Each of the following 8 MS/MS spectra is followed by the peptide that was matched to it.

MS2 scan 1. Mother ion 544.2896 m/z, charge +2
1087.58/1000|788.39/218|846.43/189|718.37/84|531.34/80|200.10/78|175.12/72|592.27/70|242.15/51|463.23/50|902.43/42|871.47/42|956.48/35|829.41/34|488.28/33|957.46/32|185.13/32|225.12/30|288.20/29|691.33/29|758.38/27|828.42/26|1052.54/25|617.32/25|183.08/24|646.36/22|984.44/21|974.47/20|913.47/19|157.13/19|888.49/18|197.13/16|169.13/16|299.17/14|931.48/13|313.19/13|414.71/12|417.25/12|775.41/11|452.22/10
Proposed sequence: LQQTEAELR
Confidence in the match: very strong
Alternatives: none in contention
Mass error: -2.1 ppm; Share of listed intensity explained: 26%; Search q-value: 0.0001
Fragment assignments: 175.12 -> y1 +R, 288.20 -> y2 +L, 417.25 -> y3 +E, 488.28 -> y4 +A, 617.32 -> y5 +E, 718.37 -> y6 +T, 846.43 -> y7 +Q, 242.15 -> b2 +LQ, 828.42 -> y7-H2O, 829.41 -> y7-NH3, 414.71 -> y7-H2O^2+, 956.48 -> y8-H2O, 957.46 -> y8-NH3, 225.12 -> b2-NH3

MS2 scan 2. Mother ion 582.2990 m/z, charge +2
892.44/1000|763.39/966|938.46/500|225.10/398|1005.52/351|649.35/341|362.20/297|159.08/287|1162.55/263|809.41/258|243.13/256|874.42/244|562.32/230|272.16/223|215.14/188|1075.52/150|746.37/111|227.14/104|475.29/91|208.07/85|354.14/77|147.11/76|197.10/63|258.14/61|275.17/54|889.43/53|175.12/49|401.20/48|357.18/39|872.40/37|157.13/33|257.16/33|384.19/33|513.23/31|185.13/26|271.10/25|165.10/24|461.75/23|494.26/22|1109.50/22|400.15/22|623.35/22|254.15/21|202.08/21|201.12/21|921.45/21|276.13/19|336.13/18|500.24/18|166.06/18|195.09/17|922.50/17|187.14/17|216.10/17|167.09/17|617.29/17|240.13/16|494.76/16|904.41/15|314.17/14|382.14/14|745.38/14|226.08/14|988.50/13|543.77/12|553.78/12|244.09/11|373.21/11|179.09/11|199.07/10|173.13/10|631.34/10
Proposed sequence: SALENSSLSQK
Confidence in the match: very strong
Alternatives: none in contention
Mass error: +0.4 ppm; Share of listed intensity explained: 69%; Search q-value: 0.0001
Fragment assignments: 147.11 -> y1 +K, 275.17 -> y2 +Q, 362.20 -> y3 +S, 475.29 -> y4 +L, 562.32 -> y5 +S, 649.35 -> y6 +S, 763.39 -> y7 +N, 892.44 -> y8 +E, 1005.52 -> y9 +L, 159.08 -> b2 +SA, 272.16 -> b3 +L, 401.20 -> b4 +E, 889.43 -> b9, 257.16 -> y2-H2O, 258.14 -> y2-NH3, 631.34 -> y6-H2O, 745.38 -> y7-H2O, 746.37 -> y7-NH3, 874.42 -> y8-H2O, 988.50 -> y9-NH3, 494.26 -> y9-H2O^2+, 494.76 -> y9-NH3^2+, 254.15 -> b3-H2O, 872.40 -> b9-NH3, 373.21 -> a4, 157.13 -> int AL-CO, 173.13 -> int SL-CO, 185.13 -> int AL, 201.12 -> int SL, 202.08 -> int NS, 215.14 -> int LE-CO, 216.10 -> int SQ, 226.08 -> int EN-H2O, 243.13 -> int LE, 244.09 -> int EN, 314.17 -> int ALE, 357.18 -> int LEN

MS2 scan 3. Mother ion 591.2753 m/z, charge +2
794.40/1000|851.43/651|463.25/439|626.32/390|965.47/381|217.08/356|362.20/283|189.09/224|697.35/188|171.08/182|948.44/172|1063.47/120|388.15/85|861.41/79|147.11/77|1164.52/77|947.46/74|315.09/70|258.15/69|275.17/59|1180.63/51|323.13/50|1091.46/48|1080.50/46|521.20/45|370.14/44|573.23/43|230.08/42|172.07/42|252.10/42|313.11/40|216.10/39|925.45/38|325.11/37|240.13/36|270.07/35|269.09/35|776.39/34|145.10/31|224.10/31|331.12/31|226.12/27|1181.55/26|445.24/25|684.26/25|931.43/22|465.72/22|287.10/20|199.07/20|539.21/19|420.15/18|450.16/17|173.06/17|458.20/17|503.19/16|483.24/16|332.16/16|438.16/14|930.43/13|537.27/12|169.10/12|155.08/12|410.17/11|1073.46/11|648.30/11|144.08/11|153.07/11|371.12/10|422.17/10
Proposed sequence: TDNGPAYTSQK
Confidence in the match: very strong
Alternatives: none in contention
Mass error: +0.0 ppm; Share of listed intensity explained: 81%; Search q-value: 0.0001
Fragment assignments: 147.11 -> y1 +K, 275.17 -> y2 +Q, 362.20 -> y3 +S, 463.25 -> y4 +T, 626.32 -> y5 +Y, 697.35 -> y6 +A, 794.40 -> y7 +P, 851.43 -> y8 +G, 965.47 -> y9 +N, 483.24 -> y9^2+, 1080.50 -> y10 +D, 217.08 -> b2 +TD, 331.12 -> b3 +N, 388.15 -> b4 +G, 258.15 -> y2-NH3, 445.24 -> y4-H2O, 776.39 -> y7-H2O, 947.46 -> y9-H2O, 948.44 -> y9-NH3, 1063.47 -> y10-NH3, 199.07 -> b2-H2O, 313.11 -> b3-H2O, 370.14 -> b4-H2O, 371.12 -> b4-NH3, 539.21 -> b6-NH3, 189.09 -> a2, 1181.55 -> p, 144.08 -> int NG-CO, 155.08 -> int GP, 169.10 -> int PA, 172.07 -> int NG, 216.10 -> int SQ, 226.12 -> int GPA, 230.08 -> int DN, 287.10 -> int DNG, 332.16 -> int PAY, 648.30 -> int PAYTSQ

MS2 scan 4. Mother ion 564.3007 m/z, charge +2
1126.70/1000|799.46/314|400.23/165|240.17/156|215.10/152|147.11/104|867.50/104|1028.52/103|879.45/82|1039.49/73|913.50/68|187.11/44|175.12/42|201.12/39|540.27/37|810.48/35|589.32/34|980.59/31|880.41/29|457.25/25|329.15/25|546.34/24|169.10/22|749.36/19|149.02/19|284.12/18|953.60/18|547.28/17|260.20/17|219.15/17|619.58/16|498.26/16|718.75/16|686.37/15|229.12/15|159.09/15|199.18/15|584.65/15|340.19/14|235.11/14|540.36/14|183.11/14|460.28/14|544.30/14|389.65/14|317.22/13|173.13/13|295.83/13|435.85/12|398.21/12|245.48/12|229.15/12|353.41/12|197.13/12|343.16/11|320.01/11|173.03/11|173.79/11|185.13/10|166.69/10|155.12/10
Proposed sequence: VDNPLEEAIK
Confidence in the match: very strong
Alternatives: none in contention
Mass error: -0.1 ppm; Share of listed intensity explained: 34%; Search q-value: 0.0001
Fragment assignments: 147.11 -> y1 +K, 260.20 -> y2 +I, 460.28 -> y4 +EA, 589.32 -> y5 +E, 799.46 -> y7 +PL, 400.23 -> y7^2+, 913.50 -> y8 +N, 457.25 -> y8^2+, 1028.52 -> y9 +D, 215.10 -> b2 +VD, 329.15 -> b3 +N, 187.11 -> a2, 340.19 -> int PLE, 540.27 -> int PLEEA

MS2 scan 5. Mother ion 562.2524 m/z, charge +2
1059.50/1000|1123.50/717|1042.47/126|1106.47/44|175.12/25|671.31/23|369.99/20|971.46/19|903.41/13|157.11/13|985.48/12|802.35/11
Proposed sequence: RQQEEMM(+15.99)R
Confidence in the match: strong
Alternatives: RQQEEM(+15.99)MR (very weak)
Mass error: -0.7 ppm; Share of listed intensity explained: 39%; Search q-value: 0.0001
Fragment assignments (first sequence): 175.12 -> y1 +R, 671.31 -> b5, 802.35 -> b6 +M, 157.11 -> y1-H2O, 1123.50 -> p

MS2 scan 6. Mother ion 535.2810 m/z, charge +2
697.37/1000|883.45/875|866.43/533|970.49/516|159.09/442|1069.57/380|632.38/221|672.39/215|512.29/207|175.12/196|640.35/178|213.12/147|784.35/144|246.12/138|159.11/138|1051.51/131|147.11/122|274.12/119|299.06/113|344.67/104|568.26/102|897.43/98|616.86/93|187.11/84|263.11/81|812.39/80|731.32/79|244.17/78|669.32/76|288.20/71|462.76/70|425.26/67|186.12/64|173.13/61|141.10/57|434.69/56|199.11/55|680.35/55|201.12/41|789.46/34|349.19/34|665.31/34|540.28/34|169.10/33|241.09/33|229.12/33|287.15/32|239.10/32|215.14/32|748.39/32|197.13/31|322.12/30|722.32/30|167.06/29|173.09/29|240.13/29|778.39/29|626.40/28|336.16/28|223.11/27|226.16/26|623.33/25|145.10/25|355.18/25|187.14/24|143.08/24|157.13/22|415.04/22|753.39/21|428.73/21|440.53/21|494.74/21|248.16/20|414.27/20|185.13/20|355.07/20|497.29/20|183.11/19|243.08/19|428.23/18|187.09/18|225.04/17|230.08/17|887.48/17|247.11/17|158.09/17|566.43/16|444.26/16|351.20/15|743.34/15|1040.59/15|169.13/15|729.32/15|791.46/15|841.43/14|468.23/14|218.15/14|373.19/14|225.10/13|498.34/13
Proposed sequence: VSWGQSHLR
Confidence in the match: very strong
Alternatives: none in contention
Mass error: +0.9 ppm; Share of listed intensity explained: 55%; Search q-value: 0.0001
Fragment assignments: 175.12 -> y1 +R, 288.20 -> y2 +L, 425.26 -> y3 +H, 512.29 -> y4 +S, 640.35 -> y5 +Q, 697.37 -> y6 +G, 349.19 -> y6^2+, 883.45 -> y7 +W, 970.49 -> y8 +S, 187.11 -> b2 +VS, 373.19 -> b3 +W, 158.09 -> y1-NH3, 623.33 -> y5-NH3, 680.35 -> y6-NH3, 866.43 -> y7-NH3, 169.10 -> b2-H2O, 355.18 -> b3-H2O, 159.11 -> a2, 225.10 -> int SH, 246.12 -> int SW-CO, 274.12 -> int SW, 159.09 -> imm. W

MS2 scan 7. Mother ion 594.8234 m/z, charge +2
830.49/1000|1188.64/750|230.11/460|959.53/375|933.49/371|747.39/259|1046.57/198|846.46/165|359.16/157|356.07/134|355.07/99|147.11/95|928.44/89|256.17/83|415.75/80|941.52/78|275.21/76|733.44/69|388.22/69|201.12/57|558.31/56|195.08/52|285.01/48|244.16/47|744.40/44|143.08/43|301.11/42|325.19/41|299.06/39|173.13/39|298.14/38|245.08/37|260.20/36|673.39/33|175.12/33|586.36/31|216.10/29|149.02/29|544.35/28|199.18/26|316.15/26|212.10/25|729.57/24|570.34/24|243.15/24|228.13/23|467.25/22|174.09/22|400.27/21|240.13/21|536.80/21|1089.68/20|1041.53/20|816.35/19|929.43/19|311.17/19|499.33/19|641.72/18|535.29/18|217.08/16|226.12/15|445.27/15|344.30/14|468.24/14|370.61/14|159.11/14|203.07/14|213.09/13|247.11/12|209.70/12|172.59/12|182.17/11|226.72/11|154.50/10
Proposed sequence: TQEPFSVRPK
Confidence in the match: very strong
Alternatives: none in contention
Mass error: +2.0 ppm; Share of listed intensity explained: 54%; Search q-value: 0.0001
Fragment assignments: 147.11 -> y1 +K, 244.16 -> y2 +P, 400.27 -> y3 +R, 499.33 -> y4 +V, 586.36 -> y5 +S, 733.44 -> y6 +F, 830.49 -> y7 +P, 415.75 -> y7^2+, 959.53 -> y8 +E, 230.11 -> b2 +TQ, 359.16 -> b3 +E, 941.52 -> y8-H2O, 535.29 -> y9-H2O^2+, 212.10 -> b2-H2O, 213.09 -> b2-NH3, 1188.64 -> p

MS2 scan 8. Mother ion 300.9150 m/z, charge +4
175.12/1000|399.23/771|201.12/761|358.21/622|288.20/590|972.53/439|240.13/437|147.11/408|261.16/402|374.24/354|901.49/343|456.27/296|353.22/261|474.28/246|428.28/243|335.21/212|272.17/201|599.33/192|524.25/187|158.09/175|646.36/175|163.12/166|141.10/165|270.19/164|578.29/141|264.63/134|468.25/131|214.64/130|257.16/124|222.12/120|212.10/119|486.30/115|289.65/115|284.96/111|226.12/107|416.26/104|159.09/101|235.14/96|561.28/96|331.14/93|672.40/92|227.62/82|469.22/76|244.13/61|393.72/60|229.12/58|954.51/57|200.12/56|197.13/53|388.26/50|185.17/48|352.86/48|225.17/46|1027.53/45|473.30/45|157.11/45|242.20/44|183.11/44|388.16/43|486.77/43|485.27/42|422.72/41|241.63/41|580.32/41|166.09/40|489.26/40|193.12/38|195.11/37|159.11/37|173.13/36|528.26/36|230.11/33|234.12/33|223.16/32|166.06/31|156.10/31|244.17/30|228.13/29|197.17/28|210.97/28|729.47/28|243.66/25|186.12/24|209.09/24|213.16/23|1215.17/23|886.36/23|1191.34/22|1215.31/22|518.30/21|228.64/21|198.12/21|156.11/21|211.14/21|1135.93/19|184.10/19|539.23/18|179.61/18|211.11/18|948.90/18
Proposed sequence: DIHYSVKPNK
Confidence in the match: very strong
Alternatives: none in contention
Mass error: +0.8 ppm; Share of listed intensity explained: 25%; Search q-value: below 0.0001
Fragment assignments: 147.11 -> y1 +K, 261.16 -> y2 +N, 358.21 -> y3 +P, 179.61 -> y3^2+, 486.30 -> y4 +K, 243.66 -> y4^2+, 672.40 -> y6 +SV, 972.53 -> y8 +HY, 486.77 -> y8^2+, 229.12 -> b2 +DI, 244.13 -> y2-NH3, 235.14 -> y4-NH3^2+, 954.51 -> y8-H2O, 211.11 -> b2-H2O, 201.12 -> a2, 388.16 -> int HYS

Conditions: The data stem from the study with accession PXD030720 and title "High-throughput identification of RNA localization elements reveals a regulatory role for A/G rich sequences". Sampled organism(s): Mus musculus. The study identifies RNA sequence elements in mouse 3′ UTRs that direct transcripts to neurites, using a massively parallel reporter assay in neuronal cell lines. Proteins binding the identified localization elements were found by pull-down with desthiobiotinylated RNA probes from lysates of differentiated CAD or N2a cells, followed by LC-MS/MS. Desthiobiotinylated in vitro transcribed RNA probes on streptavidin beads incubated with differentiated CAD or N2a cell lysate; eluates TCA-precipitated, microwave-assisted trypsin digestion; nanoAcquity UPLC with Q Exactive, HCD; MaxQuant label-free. Peptides were produced with trypsin as the protease. Instrument = Q Exactive HF. Multiply charged fragments may be listed at their singly charged m/z, since the data were charge-deconvoluted.